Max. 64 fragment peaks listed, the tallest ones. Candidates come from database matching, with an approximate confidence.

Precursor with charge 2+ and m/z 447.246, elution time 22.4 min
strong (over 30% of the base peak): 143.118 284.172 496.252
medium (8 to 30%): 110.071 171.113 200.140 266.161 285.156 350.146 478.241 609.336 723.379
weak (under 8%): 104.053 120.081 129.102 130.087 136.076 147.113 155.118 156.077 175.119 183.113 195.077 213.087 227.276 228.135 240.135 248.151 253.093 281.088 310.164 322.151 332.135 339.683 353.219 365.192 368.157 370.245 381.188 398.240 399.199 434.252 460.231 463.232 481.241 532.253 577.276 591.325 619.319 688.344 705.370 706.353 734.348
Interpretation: GINIPDHK
Probability correct: 0.99
Formula: C39H64N12O12 | Monoisotopic mass: 892.4767 Da | Bonds covered: 6 of 7 | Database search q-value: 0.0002 | Order not fixed by the main ion series: G1-I2
Matched peaks:
147.113 y1
284.172 y2
399.199 y3
496.252 y4
609.336 y5
723.379 y6
171.113 b2
285.156 b3
398.240 b4
129.102 y1-H2O
130.087 y1-NH3
266.161 y2-H2O
381.188 y3-H2O
478.241 y4-H2O
591.325 y5-H2O
705.370 y6-H2O
706.353 y6-NH3
143.118 a2
370.245 a4
200.140 internal-IN-CO
213.087 internal-PD
228.135 internal-IN
253.093 internal-DH
350.146 internal-PDH
463.232 internal-IPDH
110.071 immonium H

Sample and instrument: Cleavage enzyme: trypsin. The technique used to fragment the peptides was HCD.